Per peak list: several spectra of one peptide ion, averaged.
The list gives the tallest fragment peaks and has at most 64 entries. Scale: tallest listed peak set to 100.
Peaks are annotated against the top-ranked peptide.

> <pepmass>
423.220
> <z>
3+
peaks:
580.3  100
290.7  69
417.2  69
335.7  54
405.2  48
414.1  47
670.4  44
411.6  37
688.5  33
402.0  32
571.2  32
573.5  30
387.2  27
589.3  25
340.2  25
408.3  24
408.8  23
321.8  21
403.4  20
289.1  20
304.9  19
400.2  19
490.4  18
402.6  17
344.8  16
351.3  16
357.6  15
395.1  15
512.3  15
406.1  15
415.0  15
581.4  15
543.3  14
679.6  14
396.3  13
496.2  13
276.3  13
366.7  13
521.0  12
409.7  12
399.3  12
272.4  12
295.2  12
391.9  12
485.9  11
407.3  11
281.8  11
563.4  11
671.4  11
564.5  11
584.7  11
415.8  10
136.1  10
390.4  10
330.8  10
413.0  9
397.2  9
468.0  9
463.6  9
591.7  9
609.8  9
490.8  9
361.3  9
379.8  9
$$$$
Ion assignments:
| m/z | ion |
|---|---|
| 289.1 | y2 |
| 417.2 | y3 |
| 580.3 | y4 |
| 290.7 | y4++ |
| 340.2 | y5++ |
| 521.0 | y8++ |
| 589.3 | b5 |
| 295.2 | b5++ |
| 688.5 | b6 |
| 344.8 | b6++ |
| 490.4 | b8++ |
| 400.2 | y3-NH3 |
| 670.4 | b6-H2O |
| 335.7 | b6-H2O++ |
| 136.1 | immonium Y |
| 581.4 | y4 13C |
| 671.4 | b6-H2O 13C |
Proposed sequence: NLM(ox)LTVYQNR (99%)
Calculated mass: 1266.6391 Da
Share of listed intensity explained: 42%
Bonds covered: 5 of 9
Organism: Schizosaccharomyces pombe
Residues the ladder does not order: N1-L2, M3-T5, N9-R10

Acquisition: This sample is of Schizosaccharomyces pombe origin. The fragments were produced by CID. Low-resolution MS/MS; allow 0.5 m/z on fragment masses.